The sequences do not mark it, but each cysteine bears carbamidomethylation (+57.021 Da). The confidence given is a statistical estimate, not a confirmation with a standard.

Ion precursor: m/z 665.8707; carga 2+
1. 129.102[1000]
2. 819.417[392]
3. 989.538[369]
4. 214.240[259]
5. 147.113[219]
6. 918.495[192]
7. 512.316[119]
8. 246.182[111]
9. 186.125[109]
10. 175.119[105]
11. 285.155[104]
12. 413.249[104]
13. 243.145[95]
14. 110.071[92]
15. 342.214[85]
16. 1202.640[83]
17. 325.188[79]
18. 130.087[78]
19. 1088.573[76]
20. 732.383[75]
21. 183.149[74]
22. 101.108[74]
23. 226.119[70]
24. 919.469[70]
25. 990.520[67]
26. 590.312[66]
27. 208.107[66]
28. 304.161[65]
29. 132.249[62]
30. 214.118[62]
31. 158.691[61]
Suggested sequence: KNVAVSAATNEVK (confident, 99%)
Modifications: none
Molecular formula: C56H99N17O20
Theoretical neutral mass: 1329.7252 Da
Intensity explained: 79%
Protein's organism: Dreissena polymorpha
Precursor neutral mass: 1329.727 Da
Specificity: one end was not made by the enzyme
Order not fixed by the main ion series: T9-E11
Interpreted peaks: 147.113 is y1, 246.182 is y2, 590.312 is y5, 732.383 is y7, 819.417 is y8, 918.495 is y9, 989.538 is y10, 1088.573 is y11, 1202.640 is y12, 243.145 is b2, 342.214 is b3, 413.249 is b4, 512.316 is b5, 129.102 is y1-H2O, 130.087 is y1-NH3, 226.119 is b2-NH3, 325.188 is b3-NH3, 101.108 is a1, 186.125 is NV-CO internal, 214.118 is NV internal, 285.155 is NVA internal

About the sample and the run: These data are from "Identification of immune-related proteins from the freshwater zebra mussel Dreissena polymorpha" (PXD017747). Biological source: Dreissena polymorpha. Hemolymph centrifuged into hemocytes (Tri-reagent extraction) and plasma (acetone precipitation); short SDS-PAGE migration, single band, trypsin digestion; nanoLC C18 90 min gradient, Q Exactive HF data-dependent Top20, spectral counting. Digestion protease: trypsin. The instrument in this experiment was Q Exactive HF.